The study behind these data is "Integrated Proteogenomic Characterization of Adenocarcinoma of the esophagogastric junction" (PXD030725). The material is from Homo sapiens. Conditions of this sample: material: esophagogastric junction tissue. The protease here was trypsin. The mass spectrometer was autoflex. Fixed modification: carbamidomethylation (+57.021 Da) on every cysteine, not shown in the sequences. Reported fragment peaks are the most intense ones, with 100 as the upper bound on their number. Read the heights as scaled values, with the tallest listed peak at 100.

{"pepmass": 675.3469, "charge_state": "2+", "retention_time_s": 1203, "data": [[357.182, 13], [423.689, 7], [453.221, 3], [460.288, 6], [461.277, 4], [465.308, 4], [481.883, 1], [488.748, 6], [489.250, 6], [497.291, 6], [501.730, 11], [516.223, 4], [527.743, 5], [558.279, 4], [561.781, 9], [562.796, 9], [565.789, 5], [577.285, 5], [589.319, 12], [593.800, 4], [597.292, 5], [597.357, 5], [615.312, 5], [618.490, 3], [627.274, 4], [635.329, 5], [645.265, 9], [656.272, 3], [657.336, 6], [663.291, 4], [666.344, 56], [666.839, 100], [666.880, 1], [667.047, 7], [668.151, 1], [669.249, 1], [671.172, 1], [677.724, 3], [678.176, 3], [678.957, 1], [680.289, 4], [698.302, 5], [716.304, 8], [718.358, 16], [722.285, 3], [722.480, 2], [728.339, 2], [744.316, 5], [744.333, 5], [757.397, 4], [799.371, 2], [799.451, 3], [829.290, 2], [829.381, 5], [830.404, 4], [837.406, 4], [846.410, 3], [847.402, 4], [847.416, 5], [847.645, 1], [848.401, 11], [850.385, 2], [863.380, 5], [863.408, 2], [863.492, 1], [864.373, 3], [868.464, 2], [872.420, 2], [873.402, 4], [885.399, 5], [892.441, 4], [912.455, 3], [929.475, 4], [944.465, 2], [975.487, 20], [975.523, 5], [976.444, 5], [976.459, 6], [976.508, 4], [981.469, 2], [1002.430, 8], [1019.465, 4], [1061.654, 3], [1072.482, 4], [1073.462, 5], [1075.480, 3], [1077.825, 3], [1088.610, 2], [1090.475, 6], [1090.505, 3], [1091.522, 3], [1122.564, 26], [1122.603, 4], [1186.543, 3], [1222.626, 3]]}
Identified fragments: y5 = 589.319; y6 = 718.358; y7 = 847.402; y8 = 975.487; y9 = 1122.564; y9++ = 561.781; b8 = 1019.465; b9 = 1090.505; y7-H2O = 829.381; b5-NH3 = 615.312; b7-H2O = 872.420; b7-NH3 = 873.402; b8-NH3 = 1002.430; b8-NH3++ = 501.730; b9-H2O = 1072.482; b9-NH3 = 1073.462; b10-NH3 = 1186.543; precursor-H2O++ = 666.344; precursor-NH3++ = 666.839
Suggested sequence: QVFKEEEEAIK [confident]
Modified residues: none
Elemental formula: C60H96N14O21
Precursor error: -6.1 ppm
Bond coverage: 7 of 10
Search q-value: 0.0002
From protein: E3 ubiquitin-protein ligase MYCBP2 (MYCBP2, O75592)
Taxon: Homo sapiens
Order not shown by the fragments: Q1-V2, I10-K11